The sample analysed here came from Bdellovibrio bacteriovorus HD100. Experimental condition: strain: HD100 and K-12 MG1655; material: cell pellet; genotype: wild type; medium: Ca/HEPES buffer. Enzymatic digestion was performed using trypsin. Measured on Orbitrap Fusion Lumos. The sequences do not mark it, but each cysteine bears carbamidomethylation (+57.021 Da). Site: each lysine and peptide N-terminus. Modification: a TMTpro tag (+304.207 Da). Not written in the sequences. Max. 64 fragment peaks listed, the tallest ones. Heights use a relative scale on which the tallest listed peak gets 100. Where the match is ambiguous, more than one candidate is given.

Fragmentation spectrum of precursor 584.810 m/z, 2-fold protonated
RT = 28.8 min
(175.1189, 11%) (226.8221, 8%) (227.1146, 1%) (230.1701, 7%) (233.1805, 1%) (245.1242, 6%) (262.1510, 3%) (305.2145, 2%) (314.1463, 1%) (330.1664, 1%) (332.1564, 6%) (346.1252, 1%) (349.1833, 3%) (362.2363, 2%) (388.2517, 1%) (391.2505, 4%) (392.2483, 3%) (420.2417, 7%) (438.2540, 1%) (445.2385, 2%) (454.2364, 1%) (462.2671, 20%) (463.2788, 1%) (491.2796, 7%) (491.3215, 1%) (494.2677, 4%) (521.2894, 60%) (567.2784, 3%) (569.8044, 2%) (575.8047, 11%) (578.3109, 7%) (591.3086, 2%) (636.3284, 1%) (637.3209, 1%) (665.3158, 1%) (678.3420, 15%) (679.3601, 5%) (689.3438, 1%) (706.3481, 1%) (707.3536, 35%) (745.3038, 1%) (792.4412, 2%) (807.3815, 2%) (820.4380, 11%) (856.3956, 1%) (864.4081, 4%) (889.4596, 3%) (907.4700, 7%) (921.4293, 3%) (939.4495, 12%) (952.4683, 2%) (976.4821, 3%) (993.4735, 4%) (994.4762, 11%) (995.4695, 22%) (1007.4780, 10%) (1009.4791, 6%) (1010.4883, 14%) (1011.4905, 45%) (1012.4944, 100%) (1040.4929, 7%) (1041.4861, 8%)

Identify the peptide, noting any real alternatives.
GESEISSR - 0.99

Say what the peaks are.
y1 175.12, y2-NH3 245.12, y2 262.15, cleaved tag 305.21, internal SEI 330.17, y3-NH3 332.16, internal ESE 346.13, y3 349.18, b1 362.24, y4-NH3 445.24, y4 462.27, a2 463.28, b2 491.28, precursor-H2O²⁺ 575.80, b3 578.31, y5 591.31, y6 678.34, a4 679.36, b4-H2O 689.34, b4 707.35, a5 792.44, y7 807.38, b5 820.44, b6-H2O 889.46, b6 907.47, b7-H2O 976.48

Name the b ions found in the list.
b1, b2, b3, b4, b5 and b6.

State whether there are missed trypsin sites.
Zero missed sites.

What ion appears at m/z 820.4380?
m/z 820.4380 is assigned as b5, that is, the first 5 residues (GESEI), charge 1+.